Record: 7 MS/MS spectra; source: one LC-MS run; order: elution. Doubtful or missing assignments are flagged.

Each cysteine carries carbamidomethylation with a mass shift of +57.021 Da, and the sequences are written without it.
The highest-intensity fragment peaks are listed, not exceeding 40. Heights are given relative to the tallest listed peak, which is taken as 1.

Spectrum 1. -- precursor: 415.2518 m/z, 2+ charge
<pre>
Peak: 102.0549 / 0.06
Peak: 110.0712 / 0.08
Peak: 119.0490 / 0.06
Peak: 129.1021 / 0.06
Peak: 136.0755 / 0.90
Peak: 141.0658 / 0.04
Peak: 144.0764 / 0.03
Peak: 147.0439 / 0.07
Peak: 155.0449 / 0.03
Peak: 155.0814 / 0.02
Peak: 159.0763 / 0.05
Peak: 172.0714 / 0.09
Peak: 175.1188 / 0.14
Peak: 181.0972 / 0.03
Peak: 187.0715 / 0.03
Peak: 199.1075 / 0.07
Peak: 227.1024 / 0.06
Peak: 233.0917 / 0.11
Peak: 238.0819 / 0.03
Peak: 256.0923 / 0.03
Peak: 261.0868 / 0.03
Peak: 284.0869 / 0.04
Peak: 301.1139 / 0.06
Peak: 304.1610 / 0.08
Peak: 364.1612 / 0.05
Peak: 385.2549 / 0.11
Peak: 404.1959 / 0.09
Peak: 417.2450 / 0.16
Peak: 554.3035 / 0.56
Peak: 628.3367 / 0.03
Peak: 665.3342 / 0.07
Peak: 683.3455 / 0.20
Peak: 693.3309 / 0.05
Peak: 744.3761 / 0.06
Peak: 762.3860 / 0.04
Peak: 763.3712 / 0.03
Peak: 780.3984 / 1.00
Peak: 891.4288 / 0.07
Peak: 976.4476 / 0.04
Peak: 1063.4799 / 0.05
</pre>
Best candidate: KALIPCK
Probability: 0.40
Competing matches: KGARIER [0.05]; something unlisted [0.55]
Labelled peaks (top candidate): 404.1959 [y3] | 129.1021 [y1-H2O]

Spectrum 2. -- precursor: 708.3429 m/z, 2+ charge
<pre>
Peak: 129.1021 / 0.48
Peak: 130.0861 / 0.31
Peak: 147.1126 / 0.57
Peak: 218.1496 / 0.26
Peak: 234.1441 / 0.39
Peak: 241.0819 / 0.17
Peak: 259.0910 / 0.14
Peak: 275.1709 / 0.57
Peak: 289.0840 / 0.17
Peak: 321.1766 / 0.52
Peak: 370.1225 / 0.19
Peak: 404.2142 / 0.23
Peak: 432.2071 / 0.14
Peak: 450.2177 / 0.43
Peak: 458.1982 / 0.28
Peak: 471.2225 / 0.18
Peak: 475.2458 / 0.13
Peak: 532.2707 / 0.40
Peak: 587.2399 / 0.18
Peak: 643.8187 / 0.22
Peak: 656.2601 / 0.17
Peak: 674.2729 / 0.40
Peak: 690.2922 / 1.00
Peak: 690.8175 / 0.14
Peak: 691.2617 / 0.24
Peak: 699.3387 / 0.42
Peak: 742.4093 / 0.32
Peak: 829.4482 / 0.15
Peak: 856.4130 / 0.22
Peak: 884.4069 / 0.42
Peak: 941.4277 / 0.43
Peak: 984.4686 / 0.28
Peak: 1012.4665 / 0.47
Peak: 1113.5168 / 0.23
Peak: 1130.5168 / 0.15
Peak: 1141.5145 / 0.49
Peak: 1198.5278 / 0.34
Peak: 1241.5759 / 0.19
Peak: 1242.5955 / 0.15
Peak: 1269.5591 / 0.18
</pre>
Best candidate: ERGDESPLGAEGAK
Probability: 0.99
Stretches of unproven order: G3-D4, P7-L8
Labelled peaks: 147.1126 [y1] | 218.1496 [y2] | 275.1709 [y3] | 404.2142 [y4] | 475.2458 [y5] | 532.2707 [y6] | 742.4093 [y8] | 829.4482 [y9] | 1130.5168 [y12] | 643.8187 [y13^2] | 458.1982 [b4] | 587.2399 [b5] | 674.2729 [b6] | 884.4069 [b8] | 941.4277 [b9] | 471.2225 [b9^2] | 1012.4665 [b10] | 1141.5145 [b11] | 1198.5278 [b12] | 1269.5591 [b13] | 129.1021 [y1-H2O] | 130.0861 [y1-NH3] | 1113.5168 [y12-NH3] | 656.2601 [b6-H2O] | 856.4130 [a8] | 984.4686 [a10] | 1241.5759 [a13] | 699.3387 [precursor-H2O^2]

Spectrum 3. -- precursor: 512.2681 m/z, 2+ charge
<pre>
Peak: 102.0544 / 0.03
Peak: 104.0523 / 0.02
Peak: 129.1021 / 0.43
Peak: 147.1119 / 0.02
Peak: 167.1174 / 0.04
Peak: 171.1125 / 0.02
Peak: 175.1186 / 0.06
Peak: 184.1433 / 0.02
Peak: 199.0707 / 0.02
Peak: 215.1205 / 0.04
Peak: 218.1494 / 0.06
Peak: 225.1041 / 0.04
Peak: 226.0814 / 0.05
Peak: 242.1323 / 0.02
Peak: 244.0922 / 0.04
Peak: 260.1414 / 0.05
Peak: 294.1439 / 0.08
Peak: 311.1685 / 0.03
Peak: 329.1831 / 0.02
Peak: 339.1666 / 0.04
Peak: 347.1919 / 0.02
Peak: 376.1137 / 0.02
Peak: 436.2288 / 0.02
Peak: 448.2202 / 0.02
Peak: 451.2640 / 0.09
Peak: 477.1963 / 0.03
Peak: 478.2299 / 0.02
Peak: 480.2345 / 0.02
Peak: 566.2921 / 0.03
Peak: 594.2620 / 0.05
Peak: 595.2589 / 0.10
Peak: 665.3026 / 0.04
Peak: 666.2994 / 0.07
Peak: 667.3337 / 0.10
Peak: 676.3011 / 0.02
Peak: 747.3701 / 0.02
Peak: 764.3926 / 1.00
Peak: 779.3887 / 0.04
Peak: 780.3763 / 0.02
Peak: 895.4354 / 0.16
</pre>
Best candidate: KMPTDYIR
Probability: 0.99
Stretches of unproven order: Y6-I7
Labelled peaks: 175.1186 [y1] | 451.2640 [y3] | 566.2921 [y4] | 667.3337 [y5] | 764.3926 [y6] | 895.4354 [y7] | 448.2202 [y7^2] | 260.1414 [b2] | 747.3701 [y6-NH3] | 242.1323 [b2-H2O] | 477.1963 [int(PTDY)] | 104.0523 [imm. M]

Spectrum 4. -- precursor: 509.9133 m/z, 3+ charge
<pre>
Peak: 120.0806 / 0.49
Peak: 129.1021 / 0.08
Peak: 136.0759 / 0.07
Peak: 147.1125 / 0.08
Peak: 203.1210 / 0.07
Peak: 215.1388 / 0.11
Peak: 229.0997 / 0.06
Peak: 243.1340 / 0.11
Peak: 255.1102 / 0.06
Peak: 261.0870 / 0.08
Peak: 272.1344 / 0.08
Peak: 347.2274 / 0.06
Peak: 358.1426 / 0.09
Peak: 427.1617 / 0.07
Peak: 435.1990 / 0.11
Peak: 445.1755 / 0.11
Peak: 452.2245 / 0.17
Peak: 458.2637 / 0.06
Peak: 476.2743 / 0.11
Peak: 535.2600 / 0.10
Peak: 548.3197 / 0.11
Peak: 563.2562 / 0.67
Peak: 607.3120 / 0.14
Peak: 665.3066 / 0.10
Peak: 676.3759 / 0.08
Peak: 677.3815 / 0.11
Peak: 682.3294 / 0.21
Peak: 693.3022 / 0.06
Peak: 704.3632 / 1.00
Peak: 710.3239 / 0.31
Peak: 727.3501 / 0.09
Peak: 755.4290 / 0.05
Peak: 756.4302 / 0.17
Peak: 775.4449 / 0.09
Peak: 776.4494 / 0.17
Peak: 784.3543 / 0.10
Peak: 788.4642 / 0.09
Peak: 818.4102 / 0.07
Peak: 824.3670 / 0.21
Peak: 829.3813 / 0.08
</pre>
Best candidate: DRYQFNPMESIK
Probability: 0.99
Stretches of unproven order: D1-R2, S10-I11
Labelled peaks: 147.1125 [y1] | 347.2274 [y3] | 476.2743 [y4] | 607.3120 [y5] | 704.3632 [y6] | 818.4102 [y7] | 272.1344 [b2] | 435.1990 [b3] | 563.2562 [b4] | 710.3239 [b5] | 824.3670 [b6] | 129.1021 [y1-H2O] | 458.2637 [y4-H2O] | 255.1102 [b2-NH3] | 693.3022 [b5-NH3] | 535.2600 [a4] | 682.3294 [a5] | 229.0997 [int(PM)] | 358.1426 [int(PME)] | 445.1755 [int(PMES)] | 120.0806 [imm. F] | 136.0759 [imm. Y]

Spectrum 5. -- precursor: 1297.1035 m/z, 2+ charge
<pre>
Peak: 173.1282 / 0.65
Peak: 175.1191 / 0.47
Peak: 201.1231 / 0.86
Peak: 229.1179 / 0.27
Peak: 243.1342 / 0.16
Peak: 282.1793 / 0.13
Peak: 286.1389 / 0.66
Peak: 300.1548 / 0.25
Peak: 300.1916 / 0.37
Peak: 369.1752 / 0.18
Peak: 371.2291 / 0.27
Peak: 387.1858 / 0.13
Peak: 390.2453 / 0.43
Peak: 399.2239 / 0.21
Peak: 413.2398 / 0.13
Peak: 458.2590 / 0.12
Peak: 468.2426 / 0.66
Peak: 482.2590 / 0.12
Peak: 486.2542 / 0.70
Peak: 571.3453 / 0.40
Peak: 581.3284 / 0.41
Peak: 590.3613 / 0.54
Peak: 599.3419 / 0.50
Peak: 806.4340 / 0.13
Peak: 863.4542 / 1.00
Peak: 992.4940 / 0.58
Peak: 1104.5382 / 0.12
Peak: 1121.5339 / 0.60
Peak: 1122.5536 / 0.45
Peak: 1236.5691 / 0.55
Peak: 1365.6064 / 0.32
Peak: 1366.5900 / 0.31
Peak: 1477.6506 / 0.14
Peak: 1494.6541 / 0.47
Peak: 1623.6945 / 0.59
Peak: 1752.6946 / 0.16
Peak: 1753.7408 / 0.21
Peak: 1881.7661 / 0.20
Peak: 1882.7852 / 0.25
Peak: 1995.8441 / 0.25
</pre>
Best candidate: SIVEGIIEEEEEDEEGSESISKR
Probability: 0.99
Stretches of unproven order: S1-I2, E4-G5, S17-E18, S19-I20, S21-K22
Labelled peaks: 175.1191 [y1] | 390.2453 [y3] | 590.3613 [y5] | 806.4340 [y7] | 863.4542 [y8] | 992.4940 [y9] | 1121.5339 [y10] | 1236.5691 [y11] | 1365.6064 [y12] | 1494.6541 [y13] | 1623.6945 [y14] | 1881.7661 [y16] | 201.1231 [b2] | 300.1916 [b3] | 486.2542 [b5] | 599.3419 [b6] | 282.1793 [b3-H2O] | 468.2426 [b5-H2O] | 581.3284 [b6-H2O] | 173.1282 [a2] | 458.2590 [a5] | 571.3453 [a6] | 229.1179 [int(VE)] | 243.1342 [int(IE)] | 286.1389 [int(VEG)] | 300.1548 [int(EGI)] | 399.2239 [int(IVEG)] | 413.2398 [int(EGII)] | 1882.7852 [y16+i]

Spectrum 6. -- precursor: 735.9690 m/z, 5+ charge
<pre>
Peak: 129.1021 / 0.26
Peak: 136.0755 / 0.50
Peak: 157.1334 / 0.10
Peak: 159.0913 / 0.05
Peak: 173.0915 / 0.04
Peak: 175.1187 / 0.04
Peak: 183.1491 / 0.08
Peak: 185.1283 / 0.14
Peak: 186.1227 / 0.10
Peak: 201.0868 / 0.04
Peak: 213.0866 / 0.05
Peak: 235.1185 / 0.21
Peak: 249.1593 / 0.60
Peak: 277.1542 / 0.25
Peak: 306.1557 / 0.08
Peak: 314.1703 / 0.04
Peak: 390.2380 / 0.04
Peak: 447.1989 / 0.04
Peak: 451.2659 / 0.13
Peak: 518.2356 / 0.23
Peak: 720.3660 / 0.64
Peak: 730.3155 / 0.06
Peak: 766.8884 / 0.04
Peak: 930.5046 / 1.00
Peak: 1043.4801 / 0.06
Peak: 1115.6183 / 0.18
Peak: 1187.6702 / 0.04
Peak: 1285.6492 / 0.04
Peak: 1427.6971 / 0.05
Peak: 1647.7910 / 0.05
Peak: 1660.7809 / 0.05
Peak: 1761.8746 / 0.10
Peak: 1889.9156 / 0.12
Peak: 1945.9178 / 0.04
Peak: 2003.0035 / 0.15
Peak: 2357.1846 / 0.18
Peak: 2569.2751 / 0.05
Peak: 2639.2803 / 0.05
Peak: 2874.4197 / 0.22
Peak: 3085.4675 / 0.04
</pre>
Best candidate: YILAEPDPHAPDPEKLELDCWAGKPIPGDLYR
Probability: 0.90
Stretches of unproven order: Y1-I2, A4-D7, P8-A10, P11-D12, P13-K15, E17-L18, C20-A22, G23-K24, P25-I26, P27-D29, L30-Y31
Labelled peaks: 175.1187 [y1] | 451.2659 [y3] | 720.3660 [y6] | 930.5046 [y8] | 1115.6183 [y10] | 766.8884 [y13^2] | 1647.7910 [y14] | 1889.9156 [y16] | 2003.0035 [y17] | 2357.1846 [y20] | 2569.2751 [y22] | 2874.4197 [y25] | 277.1542 [b2] | 390.2380 [b3] | 249.1593 [a2] | 157.1334 [int(LA-CO)] | 173.0915 [int(AE-CO)] | 185.1283 [int(LA)] | 186.1227 [int(GK)] | 201.0868 [int(AE)] | 213.0866 [int(PD)] | 235.1185 [int(PH)] | 306.1557 [int(PHA)] | 314.1703 [int(LAE)] | 447.1989 [int(PDPH)] | 518.2356 [int(PDPHA)] | 136.0755 [imm. Y] | 159.0913 [imm. W]

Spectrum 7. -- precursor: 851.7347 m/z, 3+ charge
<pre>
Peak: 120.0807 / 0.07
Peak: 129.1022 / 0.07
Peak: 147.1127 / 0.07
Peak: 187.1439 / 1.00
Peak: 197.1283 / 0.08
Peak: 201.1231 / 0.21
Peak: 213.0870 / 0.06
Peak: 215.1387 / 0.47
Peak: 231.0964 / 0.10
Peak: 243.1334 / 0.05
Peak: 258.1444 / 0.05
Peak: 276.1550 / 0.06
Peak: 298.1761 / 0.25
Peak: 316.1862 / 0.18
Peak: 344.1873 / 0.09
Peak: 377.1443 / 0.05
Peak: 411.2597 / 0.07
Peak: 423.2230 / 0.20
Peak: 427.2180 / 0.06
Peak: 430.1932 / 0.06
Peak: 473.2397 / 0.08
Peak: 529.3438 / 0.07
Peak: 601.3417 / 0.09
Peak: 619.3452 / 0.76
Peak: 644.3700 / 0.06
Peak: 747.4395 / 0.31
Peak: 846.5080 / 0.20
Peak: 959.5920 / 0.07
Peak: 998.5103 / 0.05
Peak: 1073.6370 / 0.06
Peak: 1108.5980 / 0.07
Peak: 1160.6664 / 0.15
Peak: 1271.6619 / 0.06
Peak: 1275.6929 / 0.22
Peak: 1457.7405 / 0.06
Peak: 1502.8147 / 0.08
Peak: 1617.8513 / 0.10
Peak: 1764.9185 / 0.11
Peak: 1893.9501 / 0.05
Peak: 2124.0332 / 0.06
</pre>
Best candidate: DIDEQTQEHWYTSYIDLLQR
Probability: 0.90
Stretches of unproven order: D1-H9, T12-I15, L17-R20
Labelled peaks: 529.3438 [y4] | 644.3700 [y5] | 1108.5980 [y9] | 1271.6619 [y10] | 1457.7405 [y11] | 201.1231 [a2]

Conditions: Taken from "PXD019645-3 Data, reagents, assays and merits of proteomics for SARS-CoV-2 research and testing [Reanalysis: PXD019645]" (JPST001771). The study provides deep proteomes of cell line models used in SARS-CoV-2 research (Calu-3, Caco-2, ACE2-transfected A549, Vero E6) and follows proteome changes upon SARS-CoV-2 infection of Vero E6 cells. It also builds spectral libraries for DIA and PRM assays of viral proteins. Sample details: material: cells. enzyme=trypsin. Instrument | Orbitrap Fusion Lumos.